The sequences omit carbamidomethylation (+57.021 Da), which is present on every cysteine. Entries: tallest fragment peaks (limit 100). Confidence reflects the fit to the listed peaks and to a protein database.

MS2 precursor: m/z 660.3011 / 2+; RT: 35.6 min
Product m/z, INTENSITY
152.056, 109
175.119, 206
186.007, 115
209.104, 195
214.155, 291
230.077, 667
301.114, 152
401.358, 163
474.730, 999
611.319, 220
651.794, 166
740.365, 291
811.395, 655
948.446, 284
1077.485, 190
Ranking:
- DNAAHAETYTAR - very strong
Modifications: none
Molecular formula: C54H82N18O21
Calculated mass: 1318.5902 Da
Error: -1.9 ppm
Bonds covered: 6 of 11
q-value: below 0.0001
Protein: Malate dehydrogenase (SPO2932, Q5LPB6)
Location: 54-65
Organism: Ruegeria pomeroyi
Labelled peaks: 175.119 y1, 611.319 y5, 811.395 y7, 948.446 y8, 474.730 y8 2+, 230.077 b2, 301.114 b3, 651.794 p-NH3 2+, 209.104 internal AH

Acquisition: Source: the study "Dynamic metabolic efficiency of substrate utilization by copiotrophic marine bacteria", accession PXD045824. Species in the dataset: Alteromonas macleodii and Ruegeria pomeroyi DSS-3. Experimental condition: strain: DSS-3; material: cells; medium: acetate. The peptides come from proteins digested with trypsin. Which instrument? Orbitrap Fusion.